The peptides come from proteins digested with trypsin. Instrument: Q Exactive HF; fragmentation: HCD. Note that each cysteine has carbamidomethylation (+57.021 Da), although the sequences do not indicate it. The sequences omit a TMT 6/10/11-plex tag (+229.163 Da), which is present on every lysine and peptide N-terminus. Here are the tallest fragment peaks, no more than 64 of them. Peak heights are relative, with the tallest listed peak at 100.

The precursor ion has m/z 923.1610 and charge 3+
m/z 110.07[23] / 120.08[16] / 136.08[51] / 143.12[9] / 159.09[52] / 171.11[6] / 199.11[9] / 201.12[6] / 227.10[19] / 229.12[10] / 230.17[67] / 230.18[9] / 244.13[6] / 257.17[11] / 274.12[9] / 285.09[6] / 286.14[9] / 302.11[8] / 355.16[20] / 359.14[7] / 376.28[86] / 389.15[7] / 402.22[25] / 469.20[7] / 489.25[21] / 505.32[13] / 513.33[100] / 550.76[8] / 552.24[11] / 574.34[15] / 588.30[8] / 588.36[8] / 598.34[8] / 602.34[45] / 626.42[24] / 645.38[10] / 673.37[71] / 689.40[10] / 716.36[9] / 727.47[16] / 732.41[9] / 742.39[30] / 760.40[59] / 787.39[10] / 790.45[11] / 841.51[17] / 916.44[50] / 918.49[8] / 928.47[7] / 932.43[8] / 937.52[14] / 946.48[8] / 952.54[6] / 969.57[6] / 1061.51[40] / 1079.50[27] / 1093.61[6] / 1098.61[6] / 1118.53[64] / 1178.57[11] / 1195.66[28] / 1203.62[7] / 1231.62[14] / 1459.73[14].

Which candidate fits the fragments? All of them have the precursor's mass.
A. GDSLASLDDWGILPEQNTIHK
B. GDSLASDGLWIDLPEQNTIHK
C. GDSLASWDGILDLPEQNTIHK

The answer is GDSLASWDGILDLPEQNTIHK, option C. Ion matches (b and y): 16 for A, 17 for B and 20 for C.

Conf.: 0.99
Explained peaks: 376.28 y1; 513.33 y2; 257.17 y2++; 626.42 y3; 727.47 y4; 841.51 y5; 969.57 y6; 1098.61 y7; 1195.66 y8; 598.34 y8++; 402.22 b2; 489.25 b3; 602.34 b4; 673.37 b5; 760.40 b6; 946.48 b7; 1061.51 b8; 1118.53 b9; 1231.62 b10; 1459.73 b12; 952.54 y6-NH3; 742.39 b6-H2O; 928.47 b7-H2O; 574.34 a4; 645.38 a5; 732.41 a6; 918.49 a7; 1203.62 a10; 143.12 internal-GI-CO; 171.11 internal-GI; 199.11 internal-PE-CO; 201.12 internal-SL; 227.10 internal-PE; 229.12 internal-LD; 274.12 internal-SW; 286.14 internal-DGI; 302.11 internal-WD; 355.16 internal-PEQ; 359.14 internal-WDG; 389.15 internal-SWD; 469.20 internal-PEQN; 110.07 imm. H; 159.09 imm. W; 230.17 tag ion